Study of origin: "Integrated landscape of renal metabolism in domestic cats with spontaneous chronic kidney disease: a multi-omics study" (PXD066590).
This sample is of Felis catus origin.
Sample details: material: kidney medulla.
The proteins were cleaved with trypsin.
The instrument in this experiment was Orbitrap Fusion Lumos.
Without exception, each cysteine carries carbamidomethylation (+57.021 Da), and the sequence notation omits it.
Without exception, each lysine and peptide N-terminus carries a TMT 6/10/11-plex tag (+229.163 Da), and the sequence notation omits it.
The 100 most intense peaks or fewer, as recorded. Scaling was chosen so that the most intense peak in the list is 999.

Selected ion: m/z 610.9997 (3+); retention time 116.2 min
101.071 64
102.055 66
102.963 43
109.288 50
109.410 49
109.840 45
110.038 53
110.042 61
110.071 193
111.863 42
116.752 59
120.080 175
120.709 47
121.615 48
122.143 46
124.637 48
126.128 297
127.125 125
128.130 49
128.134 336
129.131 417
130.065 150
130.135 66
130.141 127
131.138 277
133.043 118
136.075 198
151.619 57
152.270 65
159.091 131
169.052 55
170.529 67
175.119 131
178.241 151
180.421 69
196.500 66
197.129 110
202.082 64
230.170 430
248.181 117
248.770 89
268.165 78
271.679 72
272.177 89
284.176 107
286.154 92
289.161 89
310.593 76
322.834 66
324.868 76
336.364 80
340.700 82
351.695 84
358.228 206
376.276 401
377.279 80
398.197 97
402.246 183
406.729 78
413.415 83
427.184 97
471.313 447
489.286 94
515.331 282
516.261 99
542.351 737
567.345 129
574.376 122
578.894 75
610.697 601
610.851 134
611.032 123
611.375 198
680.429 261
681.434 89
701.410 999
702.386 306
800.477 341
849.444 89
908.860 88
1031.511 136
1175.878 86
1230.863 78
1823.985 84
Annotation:
101.071: imm. Q
126.128: reporter
127.125: reporter
128.130: reporter
128.134: reporter
129.131: reporter
130.135: reporter
130.141: reporter
131.138: reporter
133.043: imm. C(cam)
159.091: imm. W
175.119: y1
202.082: int. SN
230.170: cleaved tag
286.154: int. VW
289.161: y2
358.228: b2
402.246: y3
471.313: b3
515.331: y4
542.351: b4
701.410: y5
702.386: b5
800.477: y6
1031.511: b8
Match: GALACSNQVWILNR
Probability correct: 99%
Monoisotopic mass: 1829.9773 Da
Precursor error: -0.0 ppm
Bonds covered: 10 of 13
Source protein: Aminopeptidase N (ANPEP, P79171)
Protein's organism: Felis catus
Measured neutral mass: 1829.977 Da
Residues the ladder does not order: G1-A2, S6-Q8